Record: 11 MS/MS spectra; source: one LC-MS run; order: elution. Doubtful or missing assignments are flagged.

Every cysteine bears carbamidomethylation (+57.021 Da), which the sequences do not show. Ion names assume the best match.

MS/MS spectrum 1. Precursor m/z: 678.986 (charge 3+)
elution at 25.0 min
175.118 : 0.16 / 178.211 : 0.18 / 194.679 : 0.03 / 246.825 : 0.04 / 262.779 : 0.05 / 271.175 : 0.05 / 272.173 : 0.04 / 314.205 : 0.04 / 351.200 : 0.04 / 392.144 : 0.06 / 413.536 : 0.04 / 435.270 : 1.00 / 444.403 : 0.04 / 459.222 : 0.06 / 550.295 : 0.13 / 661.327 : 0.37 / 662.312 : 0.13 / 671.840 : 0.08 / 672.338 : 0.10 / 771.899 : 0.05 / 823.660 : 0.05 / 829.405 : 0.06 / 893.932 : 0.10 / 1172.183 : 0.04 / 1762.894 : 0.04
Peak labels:
y1 175.118
y12^2 671.840
y12^2 iso1 672.338
y14^2 771.899
y15^2 829.405
y16^2 893.932
Top candidate: M(+15.99)TEDSLPNAEAGTEIRER (90%)
Mods: oxidation on M1 | Taxon: Mycolicibacterium smegmatis | Neutral mass: 2033.936 Da

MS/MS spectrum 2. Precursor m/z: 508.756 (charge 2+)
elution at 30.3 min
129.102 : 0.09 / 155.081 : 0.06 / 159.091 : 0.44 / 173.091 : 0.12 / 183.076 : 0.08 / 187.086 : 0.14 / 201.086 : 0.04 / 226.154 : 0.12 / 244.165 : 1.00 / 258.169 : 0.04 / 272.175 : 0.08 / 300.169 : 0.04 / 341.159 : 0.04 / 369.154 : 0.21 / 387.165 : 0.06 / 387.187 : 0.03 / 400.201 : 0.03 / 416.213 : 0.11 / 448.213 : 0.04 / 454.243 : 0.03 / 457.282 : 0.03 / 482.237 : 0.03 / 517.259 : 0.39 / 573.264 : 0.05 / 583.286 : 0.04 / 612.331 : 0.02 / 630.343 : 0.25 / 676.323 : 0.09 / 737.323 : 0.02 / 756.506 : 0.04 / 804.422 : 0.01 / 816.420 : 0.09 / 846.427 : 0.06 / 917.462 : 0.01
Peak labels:
y1-H2O 129.102
imm(W) 159.091
a2 173.091
b2-H2O 183.076
b2 201.086
y2-H2O 226.154
y2 244.165
internal WL-CO 272.175
internal WL 300.169
b3-H2O 369.154
b3 387.165
internal LTGD 387.187
y7-NH3^2 400.201
y4 416.213
b4-H2O 482.237
y5 517.259
b5-H2O 583.286
y6-H2O 612.331
y6 630.343
y7 816.420
Top candidate: EAWLTGDPK (99%)
Mods: none | Taxon: Mycolicibacterium smegmatis | Neutral mass: 1015.497 Da

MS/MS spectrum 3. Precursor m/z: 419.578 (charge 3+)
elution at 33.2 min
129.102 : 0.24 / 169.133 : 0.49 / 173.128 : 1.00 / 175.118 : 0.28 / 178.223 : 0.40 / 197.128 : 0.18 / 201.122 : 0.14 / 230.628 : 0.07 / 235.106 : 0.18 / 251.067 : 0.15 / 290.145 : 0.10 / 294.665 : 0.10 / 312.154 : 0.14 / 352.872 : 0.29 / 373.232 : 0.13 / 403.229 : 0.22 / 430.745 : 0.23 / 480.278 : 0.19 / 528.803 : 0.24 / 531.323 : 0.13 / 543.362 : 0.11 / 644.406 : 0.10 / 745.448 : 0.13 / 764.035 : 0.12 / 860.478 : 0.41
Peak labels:
internal PV-CO 169.133
a2 173.128
y1 175.118
internal PV 197.128
b2 201.122
y2 290.145
internal PVD 312.154
y9^3 352.872
y6^2 373.232
y3 403.229
y7^2 430.745
y8^2 480.278
y9^2 528.803
y4 531.323
y5 644.406
y6 745.448
y7 860.478
Top candidate: SLPVDTLKIDR (99%)
Mods: none | Taxon: Mycolicibacterium smegmatis | Neutral mass: 1255.712 Da

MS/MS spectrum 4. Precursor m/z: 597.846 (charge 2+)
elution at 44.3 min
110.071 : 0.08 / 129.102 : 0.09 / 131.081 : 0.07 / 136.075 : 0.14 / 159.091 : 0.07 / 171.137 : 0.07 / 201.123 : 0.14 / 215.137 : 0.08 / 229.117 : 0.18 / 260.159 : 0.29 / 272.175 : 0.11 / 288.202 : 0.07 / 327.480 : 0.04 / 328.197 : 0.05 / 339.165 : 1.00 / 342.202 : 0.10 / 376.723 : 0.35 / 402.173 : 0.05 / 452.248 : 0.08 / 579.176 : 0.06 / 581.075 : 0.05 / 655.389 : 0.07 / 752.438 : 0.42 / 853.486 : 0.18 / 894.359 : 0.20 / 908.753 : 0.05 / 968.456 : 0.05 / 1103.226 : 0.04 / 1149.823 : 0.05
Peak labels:
a2 201.123
b2 229.117
y6^2 328.197
b3 342.202
y7^2 376.723
y6 655.389
y7 752.438
y8 853.486
Top candidate: DLITPPALAQR (90%)
Mods: none | Neutral mass: 1193.677 Da

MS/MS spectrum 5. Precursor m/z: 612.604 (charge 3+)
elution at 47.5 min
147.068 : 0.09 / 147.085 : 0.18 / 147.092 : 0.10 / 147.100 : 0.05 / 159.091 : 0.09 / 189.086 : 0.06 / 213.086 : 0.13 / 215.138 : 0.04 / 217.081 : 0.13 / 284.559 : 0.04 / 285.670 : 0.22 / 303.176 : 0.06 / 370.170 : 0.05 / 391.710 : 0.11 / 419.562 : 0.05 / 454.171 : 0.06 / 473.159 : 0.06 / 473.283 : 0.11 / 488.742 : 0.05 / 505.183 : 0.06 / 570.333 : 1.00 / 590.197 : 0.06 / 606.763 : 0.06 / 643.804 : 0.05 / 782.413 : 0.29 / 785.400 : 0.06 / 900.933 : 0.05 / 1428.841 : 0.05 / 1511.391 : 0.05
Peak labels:
imm(W) 159.091
a2 189.086
internal PD 213.086
b2 217.081
y6^2 285.670
y3 303.176
y8^2 391.710
y5 473.283
y6 570.333
y8 782.413
Top candidate: TDWCFNTEPDPGLAGR (90%)
Mods: only the fixed ones | Taxon: Mycolicibacterium smegmatis | Neutral mass: 1834.790 Da

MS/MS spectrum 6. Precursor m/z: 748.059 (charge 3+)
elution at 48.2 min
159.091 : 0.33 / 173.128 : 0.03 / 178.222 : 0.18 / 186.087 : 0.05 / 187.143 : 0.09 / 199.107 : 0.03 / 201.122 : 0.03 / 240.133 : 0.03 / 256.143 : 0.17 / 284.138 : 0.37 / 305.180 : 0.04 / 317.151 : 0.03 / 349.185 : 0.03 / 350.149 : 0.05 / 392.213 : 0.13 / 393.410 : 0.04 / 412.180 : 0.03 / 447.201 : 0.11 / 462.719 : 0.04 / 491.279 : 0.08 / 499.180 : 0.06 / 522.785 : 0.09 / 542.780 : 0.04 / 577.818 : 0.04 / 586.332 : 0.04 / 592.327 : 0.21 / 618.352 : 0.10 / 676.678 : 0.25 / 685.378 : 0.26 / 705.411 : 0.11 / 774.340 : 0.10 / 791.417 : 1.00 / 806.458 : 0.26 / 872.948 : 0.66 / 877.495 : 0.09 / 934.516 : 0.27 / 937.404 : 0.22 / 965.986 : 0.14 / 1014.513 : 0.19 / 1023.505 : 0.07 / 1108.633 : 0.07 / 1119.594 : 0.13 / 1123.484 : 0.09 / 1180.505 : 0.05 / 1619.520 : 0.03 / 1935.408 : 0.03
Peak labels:
imm(W) 159.091
a2 187.143
internal TP 199.107
internal PW-CO 256.143
internal PW 284.138
internal WY 350.149
internal PDAQ 412.180
internal PWY 447.201
y6 618.352
y18^3 676.678
y13^2 685.378
y15^2 791.417
y16^2 872.948
y17^2 965.986
y18^2 1014.513
Top candidate: LTPWYPDAQPARLDLGTATR (90%)
Mods: none | Taxon: Mycolicibacterium smegmatis | Neutral mass: 2241.155 Da

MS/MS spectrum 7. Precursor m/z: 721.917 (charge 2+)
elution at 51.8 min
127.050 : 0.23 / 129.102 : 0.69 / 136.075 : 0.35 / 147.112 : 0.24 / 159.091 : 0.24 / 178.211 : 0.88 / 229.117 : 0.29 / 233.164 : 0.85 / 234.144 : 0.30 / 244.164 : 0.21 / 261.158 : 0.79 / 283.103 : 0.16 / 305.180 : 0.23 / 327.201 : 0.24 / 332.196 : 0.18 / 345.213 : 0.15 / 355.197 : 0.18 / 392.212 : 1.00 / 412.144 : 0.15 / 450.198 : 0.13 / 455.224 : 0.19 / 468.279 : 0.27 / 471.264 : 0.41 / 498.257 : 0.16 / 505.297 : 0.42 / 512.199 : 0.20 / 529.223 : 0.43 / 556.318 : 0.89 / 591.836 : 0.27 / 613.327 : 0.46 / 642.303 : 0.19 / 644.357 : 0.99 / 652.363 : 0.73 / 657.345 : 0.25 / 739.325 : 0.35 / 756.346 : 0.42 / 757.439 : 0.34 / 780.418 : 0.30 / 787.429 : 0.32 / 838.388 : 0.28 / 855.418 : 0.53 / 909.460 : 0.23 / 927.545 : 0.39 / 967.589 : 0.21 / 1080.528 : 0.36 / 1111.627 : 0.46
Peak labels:
y1-H2O 129.102
y1 147.112
a2 233.164
b2 261.158
b3 332.196
internal PSGL 355.197
internal PSGLI 468.279
y11^2 556.318
y12^2 591.836
y6 644.357
y7 757.439
y9 927.545
y11 1111.627
Top candidate: IFAPSGLIPTAVEK (90%)
Mods: none | Taxon: Mycolicibacterium smegmatis | Neutral mass: 1441.819 Da
Another precursor seems to contribute: LGEDNINVVEGNEQFISASK (3+, m/z 721.69): y2 234.144, y3 305.180, y4 392.212, y5 505.297, b5 529.223, b6 642.303, y6 652.363, b7 756.346, y7 780.418, b8 855.418, y8 909.460, y10 1080.528

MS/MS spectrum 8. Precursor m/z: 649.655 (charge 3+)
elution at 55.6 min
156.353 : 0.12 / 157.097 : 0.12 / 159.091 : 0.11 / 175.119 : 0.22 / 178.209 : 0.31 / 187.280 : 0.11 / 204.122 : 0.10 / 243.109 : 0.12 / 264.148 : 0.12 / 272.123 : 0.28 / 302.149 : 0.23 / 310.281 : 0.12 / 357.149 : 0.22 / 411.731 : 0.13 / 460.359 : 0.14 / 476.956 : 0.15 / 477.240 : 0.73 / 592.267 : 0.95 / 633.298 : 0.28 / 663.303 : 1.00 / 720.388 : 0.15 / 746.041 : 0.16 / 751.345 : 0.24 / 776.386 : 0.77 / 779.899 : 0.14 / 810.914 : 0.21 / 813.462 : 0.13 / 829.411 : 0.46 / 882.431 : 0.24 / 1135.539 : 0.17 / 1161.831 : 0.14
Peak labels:
y1 175.119
b3-H2O 272.123
y4 477.240
y5 592.267
y6 663.303
y7 776.386
y16^2 829.411
Top candidate: STTPPALDMGSILADTSNR (90%)
Mods: none | Taxon: Mycolicibacterium smegmatis | Neutral mass: 1945.943 Da

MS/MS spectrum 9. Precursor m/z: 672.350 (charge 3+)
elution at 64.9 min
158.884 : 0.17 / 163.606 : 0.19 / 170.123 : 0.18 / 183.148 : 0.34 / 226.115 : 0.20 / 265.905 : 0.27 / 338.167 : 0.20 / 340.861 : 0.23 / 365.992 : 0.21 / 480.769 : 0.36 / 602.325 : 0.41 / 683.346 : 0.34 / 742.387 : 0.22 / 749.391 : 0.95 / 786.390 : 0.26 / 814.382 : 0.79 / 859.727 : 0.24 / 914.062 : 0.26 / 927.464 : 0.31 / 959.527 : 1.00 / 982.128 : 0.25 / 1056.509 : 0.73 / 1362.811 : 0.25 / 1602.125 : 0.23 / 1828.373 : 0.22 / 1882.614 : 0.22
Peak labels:
y6 602.325
b7 683.346
y7 749.391
a8 786.390
b8 814.382
b9 927.464
y9 959.527
b10 1056.509
Top candidate: RGPDISGMLEPLFGAEGLR (90%)
Mods: none | Taxon: Mycolicibacterium smegmatis | Neutral mass: 2014.028 Da

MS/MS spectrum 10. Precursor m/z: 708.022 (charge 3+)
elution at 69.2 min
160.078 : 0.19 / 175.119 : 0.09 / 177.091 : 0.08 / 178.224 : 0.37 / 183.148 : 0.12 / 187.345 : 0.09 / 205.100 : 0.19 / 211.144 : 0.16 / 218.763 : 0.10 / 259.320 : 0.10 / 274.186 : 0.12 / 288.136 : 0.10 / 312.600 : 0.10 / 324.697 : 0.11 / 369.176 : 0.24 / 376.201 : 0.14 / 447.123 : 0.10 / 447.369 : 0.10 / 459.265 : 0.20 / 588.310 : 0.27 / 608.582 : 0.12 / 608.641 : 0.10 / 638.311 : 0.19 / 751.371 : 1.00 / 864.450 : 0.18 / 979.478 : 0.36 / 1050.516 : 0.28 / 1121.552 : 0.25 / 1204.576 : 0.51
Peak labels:
y1 175.119
a2 205.100
y2 274.186
internal PAAE 369.176
y4 459.265
y5 588.310
y6 751.371
y7 864.450
y8 979.478
y9 1050.516
y10 1121.552
Top candidate: MTPAAESVTIAADLYENAVR (90%)
Mods: none | Neutral mass: 2121.044 Da

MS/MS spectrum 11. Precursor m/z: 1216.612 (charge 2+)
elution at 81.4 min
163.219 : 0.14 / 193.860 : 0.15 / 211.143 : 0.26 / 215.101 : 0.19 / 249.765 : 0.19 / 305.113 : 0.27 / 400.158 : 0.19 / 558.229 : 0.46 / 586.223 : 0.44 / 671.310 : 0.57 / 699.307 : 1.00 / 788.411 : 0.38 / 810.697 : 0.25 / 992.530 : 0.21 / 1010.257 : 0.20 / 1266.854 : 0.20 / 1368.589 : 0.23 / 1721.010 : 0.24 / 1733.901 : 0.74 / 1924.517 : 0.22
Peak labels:
internal LP 211.143
internal FDH 400.158
a5 558.229
b5 586.223
a6 671.310
b6 699.307
y8 788.411
y18^2 992.530
y16 1733.901
Top candidate: GEFDHLPEQAFFLIGGLDDLAK (60%); else other (40%)
Neutral mass: 2431.209 Da

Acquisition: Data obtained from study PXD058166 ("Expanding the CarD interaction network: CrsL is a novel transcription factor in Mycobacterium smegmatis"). Sample: Mycolicibacterium smegmatis. The sample: material: cells; genotype: ApeB-FLAG; treatment: anhydrotetracycline induction; dose: 10 ng/mL anhydrotetracycline; time: stationary phase (24 h); medium: Middlebrook 7H9 with 0.2% glycerol and 0.05% Tween 80; extract: anti-FLAG immunoprecipitation eluate. The protease used was trypsin. The measurements used Orbitrap Fusion Lumos as the mass spectrometer and HCD for fragmentation.